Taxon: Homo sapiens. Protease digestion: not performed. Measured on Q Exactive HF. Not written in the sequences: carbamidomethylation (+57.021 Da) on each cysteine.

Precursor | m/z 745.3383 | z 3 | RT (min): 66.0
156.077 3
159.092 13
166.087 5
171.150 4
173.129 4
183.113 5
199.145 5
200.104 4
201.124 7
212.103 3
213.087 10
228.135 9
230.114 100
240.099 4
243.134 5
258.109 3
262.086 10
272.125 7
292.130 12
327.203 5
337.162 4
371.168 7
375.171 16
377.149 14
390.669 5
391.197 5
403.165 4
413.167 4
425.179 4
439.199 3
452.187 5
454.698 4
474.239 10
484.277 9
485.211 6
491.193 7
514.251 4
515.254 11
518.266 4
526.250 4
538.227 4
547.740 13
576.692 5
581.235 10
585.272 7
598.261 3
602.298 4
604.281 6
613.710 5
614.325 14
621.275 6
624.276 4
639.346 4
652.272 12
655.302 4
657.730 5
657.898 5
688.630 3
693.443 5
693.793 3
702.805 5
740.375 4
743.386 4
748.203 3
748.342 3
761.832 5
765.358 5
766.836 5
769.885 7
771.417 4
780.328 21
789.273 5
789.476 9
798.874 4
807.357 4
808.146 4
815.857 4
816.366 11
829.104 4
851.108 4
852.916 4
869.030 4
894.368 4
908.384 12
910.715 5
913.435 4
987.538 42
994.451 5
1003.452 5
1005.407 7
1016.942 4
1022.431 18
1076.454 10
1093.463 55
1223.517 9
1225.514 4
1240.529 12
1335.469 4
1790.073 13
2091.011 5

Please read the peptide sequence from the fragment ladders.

At charge 3+, a precursor m/z of 745.3383 gives a neutral mass of 2232.993 Da.

y-ion series, C-terminus onward, starting at 19.018 (water plus a proton):
y2 230.114: +211.096 = perhaps N + P (order unknown)
y3 377.149: +147.035 = M(+15.99)
y4 491.193: +114.044 = N
y5 604.281: +113.088 = L/I
Between the last y ion and the whole peptide (MH+): 1629.72 = an unassigned stretch

From the N-terminus, the b series, with one proton (1.007) as its origin:
b2 200.104: +199.097 = perhaps A + Q (order unknown)
b3 337.162: +137.058 = H
b4 452.187: +115.025 = D
b5 581.235: +129.048 = E
b6 652.272: +71.037 = A
b7 780.328: +128.056 = Q
b8 908.384: +128.056 = Q
b9 1022.431: +114.047 = N
b10 1093.463: +71.032 = A
b11 1240.529: +147.066 = F

Joining the ladders at b 1240.529 and y 604.281: 390.20 = an unassigned stretch

Result: (199.097 Da)HDEAQQNAF(390.20 Da)LNM(ox)(211.096 Da), incomplete where a mass is shown. Read L as L or I.

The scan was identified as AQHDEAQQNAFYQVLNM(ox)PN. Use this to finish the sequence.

AQ accounts for the 199.097 gap (calc. 199.096).
YQV accounts for the 390.20 gap (calc. 390.190).
PN accounts for the 211.096 gap (calc. 211.096).
The peptide's calculated mass is 2232.986 Da.

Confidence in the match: secure
Marked peaks: 230.114 is y2 | 1093.463 is b10 | 780.328 is b7 | 1022.431 is b9 | 375.171 is int LNM(ox) | 377.149 is y3 | 1240.529 is b11 | 652.272 is b6 | 908.384 is b8 | 292.130 is int YQ | 213.087 is y2-NH3 | 581.235 is b5 | 262.086 is int NM(ox) | 1076.454 is b10-NH3 | 474.239 is int VLNM(ox) | 1223.517 is b11-NH3 | 228.135 is int QV | 371.168 is int QQN | 1005.407 is b9-NH3 | 491.193 is y4 | 604.281 is y5 | 327.203 is int VLN | 994.451 is y8 | 391.197 is int YQV | 390.669 is b7²⁺ | 452.187 is b4 | 337.162 is b3 | 200.104 is b2 | 807.357 is b14-NH3²⁺ | 639.346 is y6-CH4SO | 538.227 is b10-H2O²⁺ | 815.857 is b14²⁺ | 624.276 is a6 | 454.698 is b8²⁺ | 212.103 is y2-H2O | 693.793 is b12-NH3²⁺ | 439.199 is int FYQ